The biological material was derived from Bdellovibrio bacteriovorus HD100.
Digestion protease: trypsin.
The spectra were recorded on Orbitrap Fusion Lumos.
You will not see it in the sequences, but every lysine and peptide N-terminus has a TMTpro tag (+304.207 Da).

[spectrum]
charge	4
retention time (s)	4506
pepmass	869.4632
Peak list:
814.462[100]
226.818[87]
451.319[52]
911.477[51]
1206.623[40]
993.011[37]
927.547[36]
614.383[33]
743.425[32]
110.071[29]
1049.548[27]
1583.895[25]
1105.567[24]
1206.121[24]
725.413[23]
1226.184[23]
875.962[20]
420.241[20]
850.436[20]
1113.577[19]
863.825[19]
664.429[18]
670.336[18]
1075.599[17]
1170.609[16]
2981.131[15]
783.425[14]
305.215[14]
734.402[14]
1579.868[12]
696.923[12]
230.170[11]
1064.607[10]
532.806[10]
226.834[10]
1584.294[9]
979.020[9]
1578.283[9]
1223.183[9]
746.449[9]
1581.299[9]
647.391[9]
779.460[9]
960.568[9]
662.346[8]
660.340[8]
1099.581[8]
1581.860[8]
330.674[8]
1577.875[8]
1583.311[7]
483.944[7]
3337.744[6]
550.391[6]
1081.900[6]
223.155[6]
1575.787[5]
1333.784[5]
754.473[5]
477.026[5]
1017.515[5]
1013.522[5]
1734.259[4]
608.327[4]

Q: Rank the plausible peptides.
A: DSYISFKGDEAYLQNAHIAEYK
Assignment confidence: 99%
Other candidates: nothing close

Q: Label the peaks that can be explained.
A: 110.071 immonium H, 305.215 cleaved tag, 420.241 b1, 451.319 y1, 532.806 y6^2, 614.383 y2, 670.336 b3, 725.413 b7^2, 743.425 y3, 783.425 b4, 814.462 y4, 875.962 b10^2, 911.477 b11^2, 927.547 y5, 993.011 b12^2, 1013.522 y15^2, 1017.515 b6, 1049.548 b13^2, 1064.607 y6, 1113.577 b14^2, 1170.609 b15^2, 1206.121 b16^2, 1206.623 b16^2 M+1
Probable second peptide in the scan: TVNDILDNVK (2+), giving 550.391 y2, 664.429 y3, 734.402 b4, 779.460 y4, 960.568 b6, 1075.599 b7